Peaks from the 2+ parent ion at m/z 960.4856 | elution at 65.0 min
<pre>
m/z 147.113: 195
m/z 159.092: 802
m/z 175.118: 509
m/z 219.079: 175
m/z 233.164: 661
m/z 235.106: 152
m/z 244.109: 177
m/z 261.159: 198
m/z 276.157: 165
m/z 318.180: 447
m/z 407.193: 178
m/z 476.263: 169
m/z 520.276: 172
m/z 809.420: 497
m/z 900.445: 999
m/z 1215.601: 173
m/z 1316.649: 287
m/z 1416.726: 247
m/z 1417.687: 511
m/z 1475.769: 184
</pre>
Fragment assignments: 147.113 y1, 276.157 y2, 407.193 y3, 520.276 y4, 900.445 y8, 261.159 b2, 318.180 b3, 233.164 a2, 244.109 internal-GW, 159.092 immonium W
Best candidate: FLGWTTGEKPGPELMEK (99%)
Mods: none
Elemental formula: C88H134N20O26S
Precursor mass error: +3.5 ppm
Explained intensity: 58%
Measured neutral mass: 1918.957 Da
Residues the ladder does not order: F1-L2, W4-K9, P10-E13

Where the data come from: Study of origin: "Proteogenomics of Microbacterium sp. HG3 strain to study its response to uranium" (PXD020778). The sample analysed here came from Microbacterium sp. Proteolytic enzyme: trypsin. Acquisition instrument: Q Exactive HF.